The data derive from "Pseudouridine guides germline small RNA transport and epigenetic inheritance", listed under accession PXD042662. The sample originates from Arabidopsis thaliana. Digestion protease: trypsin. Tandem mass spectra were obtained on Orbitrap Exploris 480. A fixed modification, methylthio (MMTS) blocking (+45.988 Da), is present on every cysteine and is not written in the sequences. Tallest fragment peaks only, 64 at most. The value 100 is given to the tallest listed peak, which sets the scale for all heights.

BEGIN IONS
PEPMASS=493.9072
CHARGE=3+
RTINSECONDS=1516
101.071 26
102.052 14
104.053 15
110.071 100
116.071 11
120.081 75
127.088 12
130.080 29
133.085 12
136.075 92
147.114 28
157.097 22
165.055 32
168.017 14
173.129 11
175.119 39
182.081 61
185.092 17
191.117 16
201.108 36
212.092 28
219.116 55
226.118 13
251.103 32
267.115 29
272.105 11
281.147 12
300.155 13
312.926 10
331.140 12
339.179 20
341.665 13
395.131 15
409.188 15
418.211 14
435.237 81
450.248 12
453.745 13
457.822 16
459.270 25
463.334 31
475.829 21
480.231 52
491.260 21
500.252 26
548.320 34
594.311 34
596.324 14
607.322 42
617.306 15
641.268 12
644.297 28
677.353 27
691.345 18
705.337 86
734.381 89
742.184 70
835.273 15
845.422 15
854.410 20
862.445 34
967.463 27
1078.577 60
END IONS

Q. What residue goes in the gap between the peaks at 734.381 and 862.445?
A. The step is 128.064; glutamine (Q) has residue mass 128.059 and matches it.

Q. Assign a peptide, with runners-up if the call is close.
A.
- M(+15.99)VFSHQGEIPYR	near certain, 99%

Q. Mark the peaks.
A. y1 +R (175.119); y3 +PY (435.237); y4 +I (548.320); y6 +GE (734.381); y7 +Q (862.445); y8^2+ +H (500.252); y10^2+ +FS (617.306); y3-NH3 (418.211); y7-NH3 (845.422); b11-H2O^2+ (644.297); a2 (219.116); internal GEI (300.155); imm Q (101.071); imm M (104.053); imm H (110.071); imm F (120.081); imm Y (136.075)